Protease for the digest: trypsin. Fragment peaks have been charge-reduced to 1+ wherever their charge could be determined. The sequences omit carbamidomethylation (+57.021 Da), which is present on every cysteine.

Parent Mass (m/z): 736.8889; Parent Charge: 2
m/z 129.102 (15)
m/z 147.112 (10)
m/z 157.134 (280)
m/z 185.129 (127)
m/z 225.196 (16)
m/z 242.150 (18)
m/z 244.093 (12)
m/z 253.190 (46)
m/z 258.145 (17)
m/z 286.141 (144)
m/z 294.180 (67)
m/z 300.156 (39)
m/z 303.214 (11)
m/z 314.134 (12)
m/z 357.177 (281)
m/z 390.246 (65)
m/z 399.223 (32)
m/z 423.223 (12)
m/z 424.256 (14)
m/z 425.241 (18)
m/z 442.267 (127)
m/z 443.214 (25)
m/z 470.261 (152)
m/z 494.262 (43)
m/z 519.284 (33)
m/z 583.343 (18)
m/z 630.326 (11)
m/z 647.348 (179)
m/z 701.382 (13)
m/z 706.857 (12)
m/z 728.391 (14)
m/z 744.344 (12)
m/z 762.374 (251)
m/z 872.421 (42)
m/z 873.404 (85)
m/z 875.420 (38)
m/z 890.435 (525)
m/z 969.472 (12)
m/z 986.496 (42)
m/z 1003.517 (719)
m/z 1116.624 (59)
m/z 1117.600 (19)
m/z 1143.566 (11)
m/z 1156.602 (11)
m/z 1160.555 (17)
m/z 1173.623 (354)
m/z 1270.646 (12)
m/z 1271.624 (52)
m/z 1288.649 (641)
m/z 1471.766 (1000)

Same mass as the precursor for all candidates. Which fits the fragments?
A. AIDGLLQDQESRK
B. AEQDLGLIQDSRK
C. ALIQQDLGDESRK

A: AIDGLLQDQESRK. Ion types: b and y; matched: 15 for A, 4 for B and 7 for C.

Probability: 99%
Peaks accounted for:
129.102	y1-H2O+
147.112	y1+
157.134	a2+
185.129	b2+
242.150	int(LQ)
244.093	int(QD)
286.141	int(IDG)
300.156	b3+
303.214	y2+
357.177	b4+
390.246	y3+
399.223	int(IDGL)
442.267	a5+
470.261	b5+
519.284	y4+
583.343	b6+
630.326	y5-NH3+
647.348	y5+
762.374	y6+
872.421	y7-H2O+
873.404	y7-NH3+
890.435	y7+
986.496	y8-NH3+
1003.517	y8+
1156.602	y10-NH3+
1173.623	y10+
1270.646	y11-H2O+
1271.624	y11-NH3+
1288.649	y11+